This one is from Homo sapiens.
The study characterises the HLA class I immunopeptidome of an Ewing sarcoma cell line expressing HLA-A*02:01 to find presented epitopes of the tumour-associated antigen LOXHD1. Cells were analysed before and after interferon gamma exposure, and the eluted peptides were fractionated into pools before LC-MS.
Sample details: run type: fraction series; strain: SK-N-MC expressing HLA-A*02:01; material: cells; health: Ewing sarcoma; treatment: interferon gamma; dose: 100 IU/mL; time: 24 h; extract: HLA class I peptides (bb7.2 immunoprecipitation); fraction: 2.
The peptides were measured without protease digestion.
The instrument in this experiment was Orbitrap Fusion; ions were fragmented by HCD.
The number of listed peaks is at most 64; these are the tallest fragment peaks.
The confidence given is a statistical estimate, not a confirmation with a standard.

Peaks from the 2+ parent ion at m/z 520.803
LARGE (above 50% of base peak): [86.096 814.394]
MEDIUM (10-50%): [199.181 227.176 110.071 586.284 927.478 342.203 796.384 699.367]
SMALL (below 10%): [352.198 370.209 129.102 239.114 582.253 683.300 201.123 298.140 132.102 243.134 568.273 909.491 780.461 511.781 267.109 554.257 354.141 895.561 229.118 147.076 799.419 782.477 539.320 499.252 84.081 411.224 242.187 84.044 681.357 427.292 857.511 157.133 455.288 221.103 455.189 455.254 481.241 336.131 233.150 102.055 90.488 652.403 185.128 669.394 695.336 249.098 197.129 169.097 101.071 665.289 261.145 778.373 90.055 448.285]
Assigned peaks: 84.044 [imm. E-H2O]; 84.081 [imm. K-NH3]; 86.096 [imm. L/I]; 101.071 [imm. Q]; 102.055 [imm. E]; 132.102 [y1]; 197.129 [b4-NH3++]; 242.187 [b2]; 243.134 [y2-H2O]; 261.145 [y2]; 298.140 [int PAE]; 411.224 [int LPAE]; 455.254 [b8++]; 539.320 [b5]; 652.403 [b6]; 780.461 [b7]; 799.419 [y7]
Top candidate: KLPAELQEL 0.99
Mods: none
Formula: C47H81N11O15
Bonds covered: 5 of 8
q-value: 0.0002
From protein: DNA repair nuclease/redox regulator APEX1 (APEX1, P27695)
Residues: 103-111
Observed mass: 1039.591 Da
Residues whose order the peaks leave open: K1-L2, P3-E5
Probable co-eluting peptide: ILDISEHTL [z=2] - 227.176 [b2]; 233.150 [y2]; 342.203 [b3]; 370.209 [y3]; 455.288 [b4]; 499.252 [y4]; 586.284 [y5]; 699.367 [y6]; 814.394 [y7]; 927.478 [y8]